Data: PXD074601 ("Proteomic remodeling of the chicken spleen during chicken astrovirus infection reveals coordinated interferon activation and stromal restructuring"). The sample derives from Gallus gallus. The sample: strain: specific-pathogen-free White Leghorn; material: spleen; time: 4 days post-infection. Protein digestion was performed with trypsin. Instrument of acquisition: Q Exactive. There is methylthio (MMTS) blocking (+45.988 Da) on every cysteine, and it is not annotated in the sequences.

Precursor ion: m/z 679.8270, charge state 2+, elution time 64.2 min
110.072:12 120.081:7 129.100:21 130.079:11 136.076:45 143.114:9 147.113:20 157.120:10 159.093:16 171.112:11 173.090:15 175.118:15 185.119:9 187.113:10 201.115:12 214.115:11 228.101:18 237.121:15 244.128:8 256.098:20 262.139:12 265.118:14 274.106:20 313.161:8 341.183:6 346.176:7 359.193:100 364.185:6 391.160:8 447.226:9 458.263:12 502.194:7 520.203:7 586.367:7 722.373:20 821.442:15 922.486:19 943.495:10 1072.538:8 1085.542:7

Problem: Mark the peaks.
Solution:
147.113: y1+ +K
262.139: y2+ +D
359.193: y3+ +P
458.263: y4+ +V
722.373: y6+ +TY
821.442: y7+ +V
922.486: y8+ +T
1085.542: y9+ +Y
274.106: b3+ +DGT
244.128: y2-H2O+
341.183: y3-H2O+
256.098: b3-H2O+
520.203: b5-H2O+
237.121: int(TY-CO)
265.118: int(TY)
346.176: int(YTV-H2O)
364.185: int(YTV)
136.076: imm Y

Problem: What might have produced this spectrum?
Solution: DGTYTVTYVPDK [confident]

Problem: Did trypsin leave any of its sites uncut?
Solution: No, none.